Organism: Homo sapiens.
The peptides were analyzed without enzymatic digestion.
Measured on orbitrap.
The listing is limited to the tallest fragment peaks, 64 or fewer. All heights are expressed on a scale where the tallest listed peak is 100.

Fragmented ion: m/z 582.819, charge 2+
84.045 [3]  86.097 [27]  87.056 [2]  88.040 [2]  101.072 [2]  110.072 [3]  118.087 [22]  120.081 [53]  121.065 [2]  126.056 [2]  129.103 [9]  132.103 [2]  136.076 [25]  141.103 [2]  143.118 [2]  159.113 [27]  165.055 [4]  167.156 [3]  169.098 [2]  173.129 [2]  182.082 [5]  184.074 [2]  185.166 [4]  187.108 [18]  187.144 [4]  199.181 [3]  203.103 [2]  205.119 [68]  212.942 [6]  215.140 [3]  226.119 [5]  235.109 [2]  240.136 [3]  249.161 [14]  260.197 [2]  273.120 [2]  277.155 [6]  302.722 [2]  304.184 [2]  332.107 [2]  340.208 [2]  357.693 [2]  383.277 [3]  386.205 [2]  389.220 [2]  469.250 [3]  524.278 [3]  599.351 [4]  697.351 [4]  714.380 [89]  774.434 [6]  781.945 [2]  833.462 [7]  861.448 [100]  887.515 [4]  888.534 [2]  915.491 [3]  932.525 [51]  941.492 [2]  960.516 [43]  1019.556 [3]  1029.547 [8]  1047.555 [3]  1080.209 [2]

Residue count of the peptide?
It has 10 residues.

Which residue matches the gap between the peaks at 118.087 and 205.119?
The difference is 87.032, which corresponds to serine (S), residue mass 87.032.

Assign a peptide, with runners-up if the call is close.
{"RLLSEDFVSV": "99%"}

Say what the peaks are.
mz,ion
84.045,immonium E-H2O
86.097,immonium L/I
88.040,immonium D
118.087,y1
120.081,immonium F
187.108,y2-H2O
205.119,y2
304.184,y3
332.107,int(SED)
357.693,b6 2+
383.277,b3
524.278,b9 2+
599.351,b5
697.351,b6-NH3
714.380,b6
861.448,b7
932.525,a8
960.516,b8
1019.556,a9
1029.547,b9-H2O
1047.555,b9

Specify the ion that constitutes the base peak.
m/z 861.448, ion b7, the first 7 residues (RLLSEDF), charge 1+.